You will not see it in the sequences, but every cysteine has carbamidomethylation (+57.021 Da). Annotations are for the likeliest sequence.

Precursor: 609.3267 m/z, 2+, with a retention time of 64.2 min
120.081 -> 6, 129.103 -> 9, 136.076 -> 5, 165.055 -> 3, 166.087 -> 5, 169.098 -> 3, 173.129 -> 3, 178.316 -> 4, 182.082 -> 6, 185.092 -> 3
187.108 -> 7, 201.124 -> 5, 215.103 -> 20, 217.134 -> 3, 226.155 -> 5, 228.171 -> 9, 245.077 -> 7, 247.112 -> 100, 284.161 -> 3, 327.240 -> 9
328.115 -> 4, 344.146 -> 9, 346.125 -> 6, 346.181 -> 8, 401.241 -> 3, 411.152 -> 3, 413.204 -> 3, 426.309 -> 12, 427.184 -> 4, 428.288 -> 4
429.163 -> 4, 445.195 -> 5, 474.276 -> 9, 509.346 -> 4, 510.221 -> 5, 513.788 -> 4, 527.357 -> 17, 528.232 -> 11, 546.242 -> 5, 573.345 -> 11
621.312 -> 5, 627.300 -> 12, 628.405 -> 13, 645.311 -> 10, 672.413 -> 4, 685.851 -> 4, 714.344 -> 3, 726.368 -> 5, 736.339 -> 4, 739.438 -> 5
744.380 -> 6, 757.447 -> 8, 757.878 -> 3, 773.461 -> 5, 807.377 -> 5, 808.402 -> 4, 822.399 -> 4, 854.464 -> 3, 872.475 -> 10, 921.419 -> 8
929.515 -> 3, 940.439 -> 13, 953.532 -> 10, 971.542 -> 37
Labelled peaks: 247.112: y2 +PM; 346.181: y3 +V; 474.276: y4 +K; 573.345: y5 +V; 672.413: y6 +V; 773.461: y7 +T; 215.103: b2 +VD; 344.146: b3 +E; 445.195: b4 +T; 546.242: b5 +T; 645.311: b6 +V; 744.380: b7 +V; 872.475: b8 +K; 971.542: b9 +V; 427.184: b4-H2O; 528.232: b5-H2O; 627.300: b6-H2O; 726.368: b7-H2O; 854.464: b8-H2O; 953.532: b9-H2O; 187.108: a2; 173.129: internal TV-CO; 201.124: internal TV; 228.171: internal VK; 245.077: internal DE; 327.240: internal VVK; 328.115: internal DET-H2O; 346.125: internal DET; 401.241: internal TTVV; 426.309: internal VVKV; 428.288: internal TVVK
Candidate: VDETTVVKVPM
Confidence in the match: 99%
Modified residues: none
Calculated monoisotopic mass: 1216.6373 Da
Bond coverage: 8 of 10
Protein: Corticosteroid-binding globulin (SERPINA6, P08185)
Protein's organism: Homo sapiens
Termini: one end was not made by the enzyme
Residues the ladder does not order: V1-D2, P10-M11

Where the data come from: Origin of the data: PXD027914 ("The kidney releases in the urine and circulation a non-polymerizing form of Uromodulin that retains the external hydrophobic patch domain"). Taxon: Homo sapiens. Conditions of this sample: method: Orbitrap Fusion Lumos, chymotrypsin digest, EThcD. The enzyme used for digestion was chymotrypsin. MS2 fragmentation method: HCD.